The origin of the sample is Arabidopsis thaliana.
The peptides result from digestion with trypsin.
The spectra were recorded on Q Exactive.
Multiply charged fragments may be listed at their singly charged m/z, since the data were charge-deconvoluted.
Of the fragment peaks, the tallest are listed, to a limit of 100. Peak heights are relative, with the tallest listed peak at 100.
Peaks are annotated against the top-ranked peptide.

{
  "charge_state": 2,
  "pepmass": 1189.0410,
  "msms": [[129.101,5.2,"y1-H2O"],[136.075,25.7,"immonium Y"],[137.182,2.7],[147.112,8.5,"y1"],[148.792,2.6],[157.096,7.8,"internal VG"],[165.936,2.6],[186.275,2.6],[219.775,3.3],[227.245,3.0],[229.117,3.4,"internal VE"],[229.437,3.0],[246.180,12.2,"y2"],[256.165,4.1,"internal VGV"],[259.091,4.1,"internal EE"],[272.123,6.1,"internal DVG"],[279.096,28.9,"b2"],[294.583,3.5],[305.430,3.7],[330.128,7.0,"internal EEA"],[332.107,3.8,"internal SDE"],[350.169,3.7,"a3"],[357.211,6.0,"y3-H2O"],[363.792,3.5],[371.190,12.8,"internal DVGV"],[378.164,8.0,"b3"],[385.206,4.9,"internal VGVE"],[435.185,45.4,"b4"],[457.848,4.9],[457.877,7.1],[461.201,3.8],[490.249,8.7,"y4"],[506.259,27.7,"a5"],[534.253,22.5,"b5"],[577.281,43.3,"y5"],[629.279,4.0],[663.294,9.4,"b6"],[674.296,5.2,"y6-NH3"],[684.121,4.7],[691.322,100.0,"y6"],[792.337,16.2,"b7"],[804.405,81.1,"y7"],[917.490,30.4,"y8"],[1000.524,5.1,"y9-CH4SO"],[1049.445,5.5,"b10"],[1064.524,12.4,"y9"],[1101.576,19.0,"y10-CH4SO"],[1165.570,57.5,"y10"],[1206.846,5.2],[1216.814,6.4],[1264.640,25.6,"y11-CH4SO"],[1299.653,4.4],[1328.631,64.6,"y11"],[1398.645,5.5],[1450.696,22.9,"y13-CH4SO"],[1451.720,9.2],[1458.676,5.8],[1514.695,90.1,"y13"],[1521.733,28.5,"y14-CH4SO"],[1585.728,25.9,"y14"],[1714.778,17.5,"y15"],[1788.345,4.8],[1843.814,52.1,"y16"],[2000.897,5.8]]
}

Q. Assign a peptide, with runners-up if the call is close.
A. YDVGVEEAGEYTM(ox)ILNSDEVK (99%)

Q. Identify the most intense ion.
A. That peak, m/z 691.322, is y6: the last 6 residues (NSDEVK), charge 1+.

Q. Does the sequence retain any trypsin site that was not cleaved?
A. The peptide contains none.

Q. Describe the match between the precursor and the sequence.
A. The error is -0.2 ppm, given a calculated m/z of 1189.0412.

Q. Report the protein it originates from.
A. 1,4-alpha-glucan-branching enzyme 3, chloroplastic/amyloplastic (SBE3, D2WL32), residues 831 to 851; it is shared, with other genes numbering 3.